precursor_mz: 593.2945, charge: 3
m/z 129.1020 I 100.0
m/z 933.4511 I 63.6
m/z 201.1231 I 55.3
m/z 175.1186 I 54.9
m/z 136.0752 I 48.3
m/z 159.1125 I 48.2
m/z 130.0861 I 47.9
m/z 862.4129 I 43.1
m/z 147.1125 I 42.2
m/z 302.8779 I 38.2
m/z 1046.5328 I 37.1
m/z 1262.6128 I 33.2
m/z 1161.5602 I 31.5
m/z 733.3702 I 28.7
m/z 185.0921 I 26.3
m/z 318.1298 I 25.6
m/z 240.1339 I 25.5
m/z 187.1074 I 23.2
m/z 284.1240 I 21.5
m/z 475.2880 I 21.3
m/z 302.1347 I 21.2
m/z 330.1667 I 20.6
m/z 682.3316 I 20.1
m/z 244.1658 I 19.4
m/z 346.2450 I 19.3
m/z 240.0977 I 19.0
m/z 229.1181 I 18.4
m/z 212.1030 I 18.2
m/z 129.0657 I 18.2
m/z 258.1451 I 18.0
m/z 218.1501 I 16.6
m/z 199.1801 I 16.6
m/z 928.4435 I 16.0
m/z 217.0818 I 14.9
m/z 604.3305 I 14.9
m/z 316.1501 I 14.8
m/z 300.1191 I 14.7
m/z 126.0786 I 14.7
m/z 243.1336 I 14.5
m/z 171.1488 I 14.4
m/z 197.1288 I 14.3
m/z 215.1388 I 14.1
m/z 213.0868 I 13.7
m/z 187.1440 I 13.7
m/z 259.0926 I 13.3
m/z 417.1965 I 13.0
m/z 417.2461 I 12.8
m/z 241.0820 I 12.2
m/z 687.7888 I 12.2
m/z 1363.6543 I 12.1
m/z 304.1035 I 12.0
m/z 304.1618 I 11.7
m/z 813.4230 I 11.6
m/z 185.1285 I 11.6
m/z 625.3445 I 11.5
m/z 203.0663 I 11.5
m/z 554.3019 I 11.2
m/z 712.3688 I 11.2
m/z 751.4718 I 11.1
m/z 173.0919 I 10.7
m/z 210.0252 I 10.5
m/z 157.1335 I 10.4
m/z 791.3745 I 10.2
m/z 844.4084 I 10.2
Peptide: VSDLTTN[Deamidated]LAEEEEKAK (very strong)
Formula: C74H124N18O32 | Share of listed intensity explained: 68% | Bond coverage: 14 of 15 | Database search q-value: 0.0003 | Protein: Myosin-11 (Myh11, O08638) | Position in protein: 1008-1023 | Organism: Mus musculus | Order not fixed by the main ion series: V1-S2
Identified fragments:
129.1020,y1-H2O
130.0861,y1-NH3
147.1125,y1
157.1335,internal LA-CO
159.1125,a2
185.1285,internal LA
187.1074,b2
187.1440,internal LT-CO
197.1288,internal LT-H2O
201.1231,y2-NH3
203.0663,internal SD
215.1388,internal LT
217.0818,internal TN[Deamidated]
218.1501,y2
229.1181,internal DL
240.1339,internal EK-H2O
241.0820,internal EE-H2O
258.1451,internal EK
259.0926,internal EE
284.1240,b3-H2O
300.1191,internal TTN[Deamidated]-H2O
302.1347,b3
316.1501,internal SDL
318.1298,internal TTN[Deamidated]
330.1667,internal DLT
346.2450,y3
417.1965,internal SDLT
475.2880,y4
604.3305,y5
682.3316,y12++
733.3702,y6
844.4084,y7-H2O
862.4129,y7
933.4511,y8
1046.5328,y9
1161.5602,y10
1262.6128,y11
1363.6543,y12

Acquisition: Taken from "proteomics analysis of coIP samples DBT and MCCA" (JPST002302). The biological material was derived from Mus musculus. Experimental condition: genotype: wild type; treatment: IgG control pull-down. Digested with trypsin. Mass spectrometer: Q Exactive. Fragmentation method: HCD.